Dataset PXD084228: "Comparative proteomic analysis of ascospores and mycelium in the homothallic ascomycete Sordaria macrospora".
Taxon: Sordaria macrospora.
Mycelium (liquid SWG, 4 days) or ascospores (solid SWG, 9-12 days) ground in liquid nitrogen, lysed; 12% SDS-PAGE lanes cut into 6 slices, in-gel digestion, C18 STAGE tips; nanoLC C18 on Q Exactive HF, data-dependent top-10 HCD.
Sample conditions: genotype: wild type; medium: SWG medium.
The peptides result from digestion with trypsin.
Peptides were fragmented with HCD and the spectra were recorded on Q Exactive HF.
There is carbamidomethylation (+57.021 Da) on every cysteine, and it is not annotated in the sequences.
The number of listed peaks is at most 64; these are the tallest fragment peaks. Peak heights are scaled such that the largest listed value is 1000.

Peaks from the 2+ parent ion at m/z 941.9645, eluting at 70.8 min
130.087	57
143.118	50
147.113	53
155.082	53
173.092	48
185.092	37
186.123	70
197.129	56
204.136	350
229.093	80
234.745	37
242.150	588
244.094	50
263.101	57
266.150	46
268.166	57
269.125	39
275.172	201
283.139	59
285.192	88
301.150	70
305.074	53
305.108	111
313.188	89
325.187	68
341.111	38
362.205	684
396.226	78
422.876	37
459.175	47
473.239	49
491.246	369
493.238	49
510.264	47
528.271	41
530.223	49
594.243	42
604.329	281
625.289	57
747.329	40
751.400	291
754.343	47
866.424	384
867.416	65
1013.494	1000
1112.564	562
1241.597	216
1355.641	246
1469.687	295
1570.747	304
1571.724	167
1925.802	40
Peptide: AGIATNNEVFDFLESAGK
P(correct): 0.99
Modified residues: none
Theoretical neutral mass: 1881.9109 Da
Matched intensity: 84%
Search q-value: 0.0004
Taxon: Sordaria macrospora
Neutral mass: 1881.914 Da
Stretches of unproven order: A1-I3
Ion assignments:
| m/z | ion |
|---|---|
| 130.087 | y1-NH3 |
| 147.113 | y1 |
| 155.082 | internal-AT-H2O |
| 173.092 | internal-AT |
| 186.123 | y2-H2O |
| 204.136 | y2 |
| 229.093 | internal-NN |
| 242.150 | b3 |
| 244.094 | internal-NE |
| 263.101 | internal-FD |
| 275.172 | y3 |
| 285.192 | a4 |
| 313.188 | b4 |
| 362.205 | y4 |
| 396.226 | b5-H2O |
| 473.239 | y5-H2O |
| 491.246 | y5 |
| 510.264 | b6-H2O |
| 528.271 | b6 |
| 604.329 | y6 |
| 625.289 | b7-NH3 |
| 751.400 | y7 |
| 754.343 | b8-NH3 |
| 866.424 | y8 |
| 1013.494 | y9 |
| 1112.564 | y10 |
| 1241.597 | y11 |
| 1355.641 | y12 |
| 1469.687 | y13 |
| 1570.747 | y14 |